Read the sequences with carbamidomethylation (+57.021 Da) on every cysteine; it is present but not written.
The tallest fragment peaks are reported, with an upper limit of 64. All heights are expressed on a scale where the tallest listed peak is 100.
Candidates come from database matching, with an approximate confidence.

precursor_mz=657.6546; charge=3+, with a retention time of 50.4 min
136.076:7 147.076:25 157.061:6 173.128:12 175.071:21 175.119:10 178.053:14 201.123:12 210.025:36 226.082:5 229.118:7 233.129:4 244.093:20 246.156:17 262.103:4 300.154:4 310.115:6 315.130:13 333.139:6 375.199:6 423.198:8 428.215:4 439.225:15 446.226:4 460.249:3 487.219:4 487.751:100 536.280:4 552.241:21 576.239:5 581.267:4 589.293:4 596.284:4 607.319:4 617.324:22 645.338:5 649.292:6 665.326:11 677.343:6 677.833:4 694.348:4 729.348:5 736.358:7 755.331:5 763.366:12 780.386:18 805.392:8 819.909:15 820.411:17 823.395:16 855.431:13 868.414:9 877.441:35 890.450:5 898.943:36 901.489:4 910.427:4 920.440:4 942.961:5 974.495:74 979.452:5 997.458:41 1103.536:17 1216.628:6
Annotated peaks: 487.751 y8++ | 974.495 y8 | 997.458 b10 | 898.943 y16++ | 877.441 y7 | 147.076 a2 | 617.324 y5 | 175.071 b2 | 244.093 b3-H2O | 780.386 y6 | 246.156 y2 | 820.411 y14++ isotope | 1103.536 y9 | 439.225 y7++ | 819.909 y14++ | 315.130 b4-H2O | 855.431 y15++ | 763.366 y13++ | 175.119 y1 | 868.414 b9 | 423.198 int LGDH | 136.076 Y immonium | 375.199 y3 | 1216.628 y10 | 677.343 y11++ | 157.061 b2-H2O | 333.139 b4 | 310.115 int GDH | 979.452 b10-H2O | 729.348 int PPYEIE | 755.331 b8 | 596.284 b12++ | 262.103 b3 | 446.226 b5 | 487.219 int EPPY | 428.215 b5-H2O
Leading candidate: SSSALGDHLEPPYEIEAR
Assignment confidence: 0.99
Chemical formula: C85H131N23O31
Share of listed intensity explained: 74%
Protein match: Zinc finger protein 445 (ZNF445, P59923)
Location: 175-192
Organism: Homo sapiens
Precursor neutral mass: 1969.942 Da
Stretches of unproven order: G6-D7, E14-I15

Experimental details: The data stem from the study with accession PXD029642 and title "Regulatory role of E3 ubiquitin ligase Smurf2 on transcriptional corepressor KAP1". Origin (species): Homo sapiens. Digestion of the proteins employed trypsin. Instrument: Q Exactive; fragmentation: HCD.